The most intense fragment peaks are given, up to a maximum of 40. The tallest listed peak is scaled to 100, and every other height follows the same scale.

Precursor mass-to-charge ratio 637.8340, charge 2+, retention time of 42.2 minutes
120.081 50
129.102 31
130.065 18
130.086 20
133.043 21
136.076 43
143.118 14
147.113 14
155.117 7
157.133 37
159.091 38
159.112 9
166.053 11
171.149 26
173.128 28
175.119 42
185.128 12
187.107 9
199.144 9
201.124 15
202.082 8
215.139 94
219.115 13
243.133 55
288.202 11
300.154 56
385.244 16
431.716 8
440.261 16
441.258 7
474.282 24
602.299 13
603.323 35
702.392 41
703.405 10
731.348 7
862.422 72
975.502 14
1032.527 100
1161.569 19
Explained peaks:
- y1, 175.12
- y2, 288.20
- y3, 474.28
- y4, 603.32
- y5, 702.39
- y6, 862.42
- y6++, 431.72
- y7, 975.50
- y8, 1032.53
- y9, 1161.57
- b2, 243.13
- b3, 300.15
- a2, 215.14
- immonium C(cam), 133.04
- immonium W, 159.09
Rank 1: LEGLC[Carbamidomethyl]VEWLR (confidence 0.99)
Modified residues: carbamidomethylation on C5
Calculated mass: 1273.6489 Da
Bond coverage: 9 of 9

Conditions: Organism(s): Homo sapiens. The sample: material: urine; clinical group: healthy; extract: protein fraction (ultrafiltration retentate, digested); fraction: fraction 6; method: LC-MS/MS, Q Exactive. Fragmentation by HCD.